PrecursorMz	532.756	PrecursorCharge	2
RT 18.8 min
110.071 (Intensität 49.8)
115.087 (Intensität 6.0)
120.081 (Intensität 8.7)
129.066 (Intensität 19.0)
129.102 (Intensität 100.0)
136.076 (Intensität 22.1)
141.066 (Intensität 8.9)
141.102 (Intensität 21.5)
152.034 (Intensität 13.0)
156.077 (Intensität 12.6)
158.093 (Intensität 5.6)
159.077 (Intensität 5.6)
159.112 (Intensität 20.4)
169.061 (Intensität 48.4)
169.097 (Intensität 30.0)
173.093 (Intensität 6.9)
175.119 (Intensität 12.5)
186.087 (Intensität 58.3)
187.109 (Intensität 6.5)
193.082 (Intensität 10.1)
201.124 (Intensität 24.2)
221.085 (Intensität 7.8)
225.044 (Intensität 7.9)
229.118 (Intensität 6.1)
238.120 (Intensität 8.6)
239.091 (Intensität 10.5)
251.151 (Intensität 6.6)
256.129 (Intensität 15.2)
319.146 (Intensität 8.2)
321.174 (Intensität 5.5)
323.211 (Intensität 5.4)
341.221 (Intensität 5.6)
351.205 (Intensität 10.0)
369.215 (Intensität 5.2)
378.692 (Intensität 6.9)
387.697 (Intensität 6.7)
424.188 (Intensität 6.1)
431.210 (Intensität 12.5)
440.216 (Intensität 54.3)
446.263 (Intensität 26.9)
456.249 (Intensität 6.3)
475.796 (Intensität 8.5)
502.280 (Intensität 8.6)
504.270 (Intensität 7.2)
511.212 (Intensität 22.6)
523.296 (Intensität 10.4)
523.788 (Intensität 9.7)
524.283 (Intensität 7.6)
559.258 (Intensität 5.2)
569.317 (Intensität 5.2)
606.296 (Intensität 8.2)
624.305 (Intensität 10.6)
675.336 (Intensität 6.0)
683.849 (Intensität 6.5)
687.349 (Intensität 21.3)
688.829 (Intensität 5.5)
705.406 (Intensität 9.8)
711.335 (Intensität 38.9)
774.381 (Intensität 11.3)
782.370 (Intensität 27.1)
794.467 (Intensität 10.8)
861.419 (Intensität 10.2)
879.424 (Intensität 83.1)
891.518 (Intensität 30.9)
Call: GQPASISCKSS - 99%
Modifications: none | Molecular formula: C42H73N13O17S | Theoretical neutral mass: 1063.4968 Da | Matched intensity: 42% | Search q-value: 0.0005 | Precursor neutral mass: 1063.497 Da | Residues the ladder does not order: G1-Q2
Assigned peaks:
* 158.093 = a2
* 169.061 = b2-NH3
* 186.087 = b2
* 193.082 = y2
* 238.120 = internal-PAS-H2O
* 256.129 = internal-PAS
* 319.146 = internal-SCK
* 321.174 = y3
* 369.215 = internal-PASI
* 424.188 = y4
* 431.210 = y9-H2O^2
* 440.216 = y9^2
* 456.249 = internal-PASIS
* 511.212 = y5
* 559.258 = internal-PASISC
* 606.296 = y6-H2O
* 624.305 = y6
* 711.335 = y7
* 782.370 = y8
* 861.419 = y9-H2O
* 879.424 = y9

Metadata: Organisms in this study: Escherichia coli and Homo sapiens. Experimental condition: strain: A549; material: cells. Note that the peptides were measured with no protease digestion. Instrument and fragmentation method: Orbitrap Exploris 480, HCD.